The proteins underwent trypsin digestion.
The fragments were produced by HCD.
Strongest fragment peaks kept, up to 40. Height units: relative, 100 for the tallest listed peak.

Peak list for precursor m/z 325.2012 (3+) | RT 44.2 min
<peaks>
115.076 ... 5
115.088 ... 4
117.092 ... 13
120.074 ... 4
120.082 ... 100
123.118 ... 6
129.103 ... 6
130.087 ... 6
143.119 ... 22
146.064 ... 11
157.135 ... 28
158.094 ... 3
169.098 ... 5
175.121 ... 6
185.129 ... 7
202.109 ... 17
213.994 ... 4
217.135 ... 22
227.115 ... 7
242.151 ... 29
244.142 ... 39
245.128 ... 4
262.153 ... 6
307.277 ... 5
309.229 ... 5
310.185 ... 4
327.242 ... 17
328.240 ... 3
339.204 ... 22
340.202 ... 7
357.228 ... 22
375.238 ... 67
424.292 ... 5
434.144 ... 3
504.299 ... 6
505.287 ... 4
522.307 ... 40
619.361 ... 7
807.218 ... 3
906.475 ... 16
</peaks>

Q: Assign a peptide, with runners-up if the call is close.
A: ALGIPFLSR 99%

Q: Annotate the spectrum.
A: y1 at 175.121 | y2 at 262.153 | y3 at 375.238 | y4 at 522.307 | y5 at 619.361 | y5^2+ at 310.185 | b2 at 185.129 | b3 at 242.151 | y1-NH3 at 158.094 | y2-H2O at 244.142 | y2-NH3 at 245.128 | y3-H2O at 357.228 | y4-H2O at 504.299 | a2 at 157.135 | immonium F at 120.082

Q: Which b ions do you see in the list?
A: b2 and b3.